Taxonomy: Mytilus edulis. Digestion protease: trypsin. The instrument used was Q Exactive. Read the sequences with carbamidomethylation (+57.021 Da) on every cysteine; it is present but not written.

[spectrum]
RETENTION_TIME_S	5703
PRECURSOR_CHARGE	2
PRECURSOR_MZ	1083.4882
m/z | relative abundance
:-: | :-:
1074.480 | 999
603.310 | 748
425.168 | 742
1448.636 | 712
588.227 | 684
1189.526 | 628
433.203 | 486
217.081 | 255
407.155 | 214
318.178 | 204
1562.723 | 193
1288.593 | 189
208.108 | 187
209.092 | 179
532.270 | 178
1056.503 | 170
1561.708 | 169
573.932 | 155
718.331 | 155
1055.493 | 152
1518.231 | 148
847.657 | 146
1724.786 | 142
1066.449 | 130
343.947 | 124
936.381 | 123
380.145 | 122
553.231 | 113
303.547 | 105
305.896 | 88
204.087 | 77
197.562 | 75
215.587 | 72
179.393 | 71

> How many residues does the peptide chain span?
Length: 19 residues.

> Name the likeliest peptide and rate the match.
QPSEYICVDENLDAVDGNK (confidence 99%)

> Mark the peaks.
{"p-H2O²⁺": 1074.480, "y_6": 603.310, "b_4-NH3": 425.168, "b_12": 1448.636, "b_5-NH3": 588.227, "y_11": 1189.526, "y_4": 433.203, "internal-SE": 217.081, "y_3": 318.178, "y_14 isotope": 1562.723, "y_12": 1288.593, "b_2-H2O": 208.108, "b_2-NH3": 209.092, "y_5": 532.270, "y_10-H2O": 1056.503, "y_14": 1561.708, "b_6": 718.331, "y_15": 1724.786, "internal-SEY": 380.145}

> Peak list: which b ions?
b6 and b12.

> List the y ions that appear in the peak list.
y3, y4, y5, y6, y11, y12, y14 and y15.

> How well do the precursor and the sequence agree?
By calculation the m/z is 1083.4864, which means an error of +1.6 ppm.